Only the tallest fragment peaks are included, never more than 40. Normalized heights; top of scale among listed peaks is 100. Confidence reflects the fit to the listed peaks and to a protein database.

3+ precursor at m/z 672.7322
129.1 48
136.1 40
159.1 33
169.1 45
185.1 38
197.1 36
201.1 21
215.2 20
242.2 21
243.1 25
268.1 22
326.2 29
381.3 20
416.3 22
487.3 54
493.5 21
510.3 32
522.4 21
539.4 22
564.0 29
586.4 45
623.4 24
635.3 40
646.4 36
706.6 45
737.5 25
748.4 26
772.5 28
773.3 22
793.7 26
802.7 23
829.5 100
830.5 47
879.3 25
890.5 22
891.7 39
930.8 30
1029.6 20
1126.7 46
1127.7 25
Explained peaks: 416.3 y3; 487.3 y4; 586.4 y5; 772.5 y7; 829.5 y8; 1029.6 y10; 1126.7 y11; 564.0 y11^2; 185.1 b2; 381.3 b4; 706.6 b7; 890.5 b9; 830.5 y8 isotope; 1127.7 y11 isotope
Plausible peptides:
1) LAPVPLDLAPTVGVSVALQR - 99%
Formula: C92H158N24O26; Precursor mass error: -1.6 ppm; Explained intensity: 42%; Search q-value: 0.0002; Source protein: Centrosomal protein of 120 kDa (Cep120, Q7TSG1); Position in protein: 321-340; Organism: Mus musculus

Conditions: The analysed material came from Mus musculus. The sample: strain: TX1072 female embryonic stem cell line or derived clone; material: embryonic stem cell nuclear extract; extract: anti-FLAG immunoprecipitation, on-bead digest. Digest: trypsin. Spectra were recorded on Orbitrap Fusion using HCD fragmentation. MS2 resolution: low (0.5 m/z tolerance).